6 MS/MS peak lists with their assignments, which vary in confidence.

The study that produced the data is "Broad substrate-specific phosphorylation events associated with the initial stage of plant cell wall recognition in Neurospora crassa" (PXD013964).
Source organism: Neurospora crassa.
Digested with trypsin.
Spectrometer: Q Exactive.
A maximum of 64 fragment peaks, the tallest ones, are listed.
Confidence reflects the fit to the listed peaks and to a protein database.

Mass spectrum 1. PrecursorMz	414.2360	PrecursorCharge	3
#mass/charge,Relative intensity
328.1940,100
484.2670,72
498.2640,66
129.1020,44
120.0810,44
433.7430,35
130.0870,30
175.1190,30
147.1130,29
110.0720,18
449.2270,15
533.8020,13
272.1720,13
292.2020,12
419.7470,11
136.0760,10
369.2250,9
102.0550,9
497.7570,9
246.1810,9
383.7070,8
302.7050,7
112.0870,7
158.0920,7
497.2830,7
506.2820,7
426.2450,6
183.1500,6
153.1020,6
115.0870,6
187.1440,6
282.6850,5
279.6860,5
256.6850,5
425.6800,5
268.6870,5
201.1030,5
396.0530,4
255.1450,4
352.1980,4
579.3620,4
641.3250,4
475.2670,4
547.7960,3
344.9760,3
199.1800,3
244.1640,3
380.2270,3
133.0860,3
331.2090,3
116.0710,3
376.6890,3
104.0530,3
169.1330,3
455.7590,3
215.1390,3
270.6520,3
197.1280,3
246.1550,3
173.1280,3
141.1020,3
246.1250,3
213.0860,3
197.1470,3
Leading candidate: KRS(ph)LPPLPPR (fairly confident)
Peak assignments: {"immonium R-NH3": 112.0870, "y1-NH3": 158.0920, "y1": 175.1190, "y2-NH3": 255.1450, "y2": 272.1720, "b5-H3PO4^2+": 282.6850, "b6-H3PO4^2+": 331.2090, "y3-NH3": 352.1980, "y3": 369.2250, "y9-H2O^2+": 547.7960, "y5": 579.3620}

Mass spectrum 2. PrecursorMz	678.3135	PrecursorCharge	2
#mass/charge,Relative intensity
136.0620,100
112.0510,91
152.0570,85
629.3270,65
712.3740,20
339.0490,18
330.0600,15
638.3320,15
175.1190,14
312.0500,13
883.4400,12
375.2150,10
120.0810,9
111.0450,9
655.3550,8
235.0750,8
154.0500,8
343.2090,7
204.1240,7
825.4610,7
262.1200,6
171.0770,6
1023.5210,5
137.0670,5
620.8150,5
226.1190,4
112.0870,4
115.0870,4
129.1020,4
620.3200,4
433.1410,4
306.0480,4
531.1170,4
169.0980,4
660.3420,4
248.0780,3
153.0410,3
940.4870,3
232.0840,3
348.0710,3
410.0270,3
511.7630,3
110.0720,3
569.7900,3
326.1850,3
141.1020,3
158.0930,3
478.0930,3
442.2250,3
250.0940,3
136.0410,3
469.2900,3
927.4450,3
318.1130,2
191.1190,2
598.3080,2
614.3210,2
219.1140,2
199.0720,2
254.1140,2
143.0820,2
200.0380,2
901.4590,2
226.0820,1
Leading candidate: FARPGS(ph)SGANVGR (fairly confident)
Peak assignments: {"immonium R-NH3": 112.0870, "immonium F": 120.0810, "y1-NH3": 158.0930, "y1": 175.1190, "a2": 191.1190, "b2": 219.1140, "b3": 375.2150, "y10-H3PO4^2+": 442.2250, "b6-H3PO4": 598.3080, "precursor-H3PO4^2+": 629.3270, "y7": 660.3420, "y10-H3PO4": 883.4400, "b10-H3PO4": 927.4450}

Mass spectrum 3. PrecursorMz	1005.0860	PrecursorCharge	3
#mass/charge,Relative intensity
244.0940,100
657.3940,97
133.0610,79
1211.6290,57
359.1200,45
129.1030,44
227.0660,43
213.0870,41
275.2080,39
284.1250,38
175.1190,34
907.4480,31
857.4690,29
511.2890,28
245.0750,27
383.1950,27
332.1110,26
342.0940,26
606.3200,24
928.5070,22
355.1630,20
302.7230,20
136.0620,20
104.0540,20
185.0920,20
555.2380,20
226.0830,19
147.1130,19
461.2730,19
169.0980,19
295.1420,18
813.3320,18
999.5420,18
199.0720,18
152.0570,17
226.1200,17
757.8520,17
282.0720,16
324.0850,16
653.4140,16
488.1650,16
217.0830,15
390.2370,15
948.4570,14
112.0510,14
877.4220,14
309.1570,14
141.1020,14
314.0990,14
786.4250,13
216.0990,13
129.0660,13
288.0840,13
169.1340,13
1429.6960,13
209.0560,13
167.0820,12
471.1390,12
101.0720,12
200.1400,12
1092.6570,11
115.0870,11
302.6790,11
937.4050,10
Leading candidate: DQDES(ph)PATESTEDVSMPDAAAEPVADKK (tentative); alternatively DQDESPATES(ph)TEDVSMPDAAAEPVADKK (doubtful); alternatively DQDESPAT(ph)ESTEDVSMPDAAAEPVADKK (doubtful); alternatively DQDESPATEST(ph)EDVSMPDAAAEPVADKK (doubtful)
Peak assignments, taking the likeliest candidate: {"immonium Q": 101.0720, "immonium M": 104.0540, "y1-H2O": 129.1030, "PA-CO internal": 141.1020, "y1": 147.1130, "PA internal": 169.0980, "PD-CO internal": 185.0920, "ES-H2O internal": 199.0720, "PD internal": 213.0870, "a2": 216.0990, "ES internal": 217.0830, "b2-H2O": 226.0830, "b2-NH3": 227.0660, "b2": 244.0940, "DE internal": 245.0750, "y2": 275.2080, "PDA internal": 284.1250, "b3-NH3": 342.0940, "PDAA internal": 355.1630, "b3": 359.1200, "PVAD internal": 383.1950, "y3": 390.2370, "y4": 461.2730, "b4-NH3": 471.1390, "b4": 488.1650, "PVADK internal": 511.2890, "PDAAAE internal": 555.2380, "y12^2+": 606.3200, "y6": 657.3940, "y7": 786.4250, "y8": 857.4690, "y9": 928.5070, "y10": 999.5420, "y12": 1211.6290, "y14": 1429.6960}

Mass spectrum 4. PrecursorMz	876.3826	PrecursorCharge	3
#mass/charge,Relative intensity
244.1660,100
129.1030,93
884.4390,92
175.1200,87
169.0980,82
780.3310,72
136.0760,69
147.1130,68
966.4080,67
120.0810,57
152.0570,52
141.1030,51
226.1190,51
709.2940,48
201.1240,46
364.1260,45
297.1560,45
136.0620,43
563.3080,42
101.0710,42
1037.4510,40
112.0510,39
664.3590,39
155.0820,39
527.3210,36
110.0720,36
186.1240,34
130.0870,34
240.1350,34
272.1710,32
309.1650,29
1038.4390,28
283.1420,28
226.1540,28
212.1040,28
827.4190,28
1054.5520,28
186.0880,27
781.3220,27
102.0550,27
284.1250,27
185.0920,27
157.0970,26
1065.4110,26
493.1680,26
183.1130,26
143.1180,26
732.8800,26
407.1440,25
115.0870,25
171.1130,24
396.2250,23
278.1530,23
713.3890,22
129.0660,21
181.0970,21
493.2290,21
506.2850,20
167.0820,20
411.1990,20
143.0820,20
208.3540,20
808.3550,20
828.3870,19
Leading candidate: S(ph)RT(ph)PM(ox)TGQGAPAGGQGIGYTGPPHR (leaning); alternatively SRT(ph)PM(ox)T(ph)GQGAPAGGQGIGYTGPPHR (doubtful); alternatively S(ph)RTPM(ox)T(ph)GQGAPAGGQGIGYTGPPHR (doubtful)
Peak assignments, taking the likeliest candidate: {"immonium Q": 101.0710, "immonium H": 110.0720, "immonium Y": 136.0760, "y1": 175.1200, "AGG internal": 186.0880, "GAP internal": 226.1190, "APA internal": 240.1350, "PAGG internal": 283.1420, "GAPA internal": 297.1560, "b3-H3PO4": 407.1440, "PAGGQ internal": 411.1990, "y4": 506.2850, "y5": 563.3080, "y6": 664.3590, "y15^2+": 732.8800, "y7": 827.4190, "y8": 884.4390, "y10": 1054.5520, "b10-H3PO4": 1065.4110}

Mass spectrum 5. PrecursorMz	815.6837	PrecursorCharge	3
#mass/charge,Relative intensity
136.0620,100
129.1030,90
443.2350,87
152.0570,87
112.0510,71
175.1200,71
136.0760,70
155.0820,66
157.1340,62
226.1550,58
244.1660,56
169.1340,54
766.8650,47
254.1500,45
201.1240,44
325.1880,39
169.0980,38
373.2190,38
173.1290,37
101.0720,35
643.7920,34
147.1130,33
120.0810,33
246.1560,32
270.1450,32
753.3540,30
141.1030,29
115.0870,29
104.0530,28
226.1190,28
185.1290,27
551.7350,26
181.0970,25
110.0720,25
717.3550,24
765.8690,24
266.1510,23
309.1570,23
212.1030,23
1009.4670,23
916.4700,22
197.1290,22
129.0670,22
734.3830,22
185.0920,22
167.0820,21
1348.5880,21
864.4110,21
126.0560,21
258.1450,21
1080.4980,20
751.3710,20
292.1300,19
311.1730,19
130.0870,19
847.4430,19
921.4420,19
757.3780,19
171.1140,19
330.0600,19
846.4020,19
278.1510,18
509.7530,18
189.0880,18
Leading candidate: KASTTIS(ph)GGMPGVAYS(ph)DTTSPTR (doubtful); alternatively KASTT(ph)ISGGMPGVAYS(ph)DTTSPTR (doubtful); alternatively KAST(ph)TISGGMPGVAYS(ph)DTTSPTR (doubtful); alternatively KASTTIS(ph)GGMPGVAYSDTTS(ph)PTR (doubtful)
Peak assignments, taking the likeliest candidate: {"immonium M": 104.0530, "immonium Y": 136.0760, "y1": 175.1200, "b3-NH3": 270.1450, "y3": 373.2190, "y8-H3PO4": 846.4020, "b10-H3PO4": 916.4700, "y9-H3PO4": 1009.4670, "y10-H3PO4": 1080.4980}

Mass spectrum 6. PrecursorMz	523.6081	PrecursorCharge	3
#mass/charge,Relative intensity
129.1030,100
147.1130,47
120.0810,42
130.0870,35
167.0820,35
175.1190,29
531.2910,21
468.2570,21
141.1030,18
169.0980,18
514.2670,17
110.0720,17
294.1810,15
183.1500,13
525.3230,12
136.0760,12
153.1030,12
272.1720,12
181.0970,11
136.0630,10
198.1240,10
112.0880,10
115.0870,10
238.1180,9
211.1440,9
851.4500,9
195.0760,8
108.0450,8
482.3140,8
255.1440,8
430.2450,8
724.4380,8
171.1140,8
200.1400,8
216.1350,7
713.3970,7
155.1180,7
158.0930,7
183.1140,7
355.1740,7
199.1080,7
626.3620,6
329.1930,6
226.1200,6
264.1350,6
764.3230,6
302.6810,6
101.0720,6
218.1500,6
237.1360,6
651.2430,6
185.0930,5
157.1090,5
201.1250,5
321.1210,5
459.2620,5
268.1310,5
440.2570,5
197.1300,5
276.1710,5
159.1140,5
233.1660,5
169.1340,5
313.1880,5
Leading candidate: KATATS(ph)IATITGPTR (doubtful); alternatively KATATSIAT(ph)ITGPTR (doubtful); alternatively KATAT(ph)SIATITGPTR (doubtful); alternatively KAT(ph)ATSIATITGPTR (doubtful)
Peak assignments, taking the likeliest candidate: {"immonium R-NH3": 112.0880, "y1-H2O": 157.1090, "y1-NH3": 158.0930, "y1": 175.1190, "b2-NH3": 183.1140, "b2": 200.1400, "b5^2+": 237.1360, "y2": 276.1710, "y4": 430.2450, "y5-NH3": 514.2670, "y5": 531.2910, "y6-H2O": 626.3620}